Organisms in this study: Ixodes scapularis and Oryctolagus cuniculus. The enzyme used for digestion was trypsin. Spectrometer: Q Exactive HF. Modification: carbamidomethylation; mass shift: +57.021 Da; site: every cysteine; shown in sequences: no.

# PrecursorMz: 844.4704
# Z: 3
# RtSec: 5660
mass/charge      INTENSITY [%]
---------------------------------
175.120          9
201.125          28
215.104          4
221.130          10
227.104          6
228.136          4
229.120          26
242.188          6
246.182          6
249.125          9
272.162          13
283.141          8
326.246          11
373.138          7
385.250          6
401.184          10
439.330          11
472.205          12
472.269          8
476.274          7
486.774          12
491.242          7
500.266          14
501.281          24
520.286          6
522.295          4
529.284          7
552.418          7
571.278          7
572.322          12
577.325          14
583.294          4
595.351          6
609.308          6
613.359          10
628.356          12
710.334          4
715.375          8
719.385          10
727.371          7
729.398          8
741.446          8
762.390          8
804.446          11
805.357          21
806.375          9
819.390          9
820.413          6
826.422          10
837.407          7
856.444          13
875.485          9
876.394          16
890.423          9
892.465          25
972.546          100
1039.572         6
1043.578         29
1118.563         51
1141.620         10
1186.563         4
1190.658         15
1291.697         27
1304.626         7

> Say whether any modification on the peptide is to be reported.
Yes. Present: oxidation on M10.

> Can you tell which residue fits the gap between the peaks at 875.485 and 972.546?
The observed gap, 97.061, agrees with the residue mass of proline (P), 97.053.

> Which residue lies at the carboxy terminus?
K (lysine).

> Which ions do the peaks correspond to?
* 246.182 = y2 +VK
* 476.274 = y4 +TE
* 577.325 = y5 +T
* 804.446 = y7 +NI
* 875.485 = y8 +A
* 972.546 = y9 +P
* 486.774 = y9++
* 1043.578 = y10 +A
* 522.295 = y10++
* 1190.658 = y11 +F
* 1291.697 = y12 +T
* 229.120 = b2 +VE
* 500.266 = b5 +TGL
* 613.359 = b6 +L
* 741.446 = b7 +K
* 1141.620 = b11
* 595.351 = b6-H2O
* 201.125 = a2
* 221.130 = int TF-CO
* 228.136 = int NI
* 242.188 = int LK
* 249.125 = int TF
* 272.162 = int TGL
* 283.141 = int PAN
* 385.250 = int TGLL

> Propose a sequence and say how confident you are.
VETGLLKPGM(+15.99)VVTFAPANITTEVK
Conf.: confident
Probable co-eluting peptide: AVVDGEPEPSVEWFK [z=2] - b6 571.278, y4 609.308, y7 892.465, y9 1118.563, y11 1304.626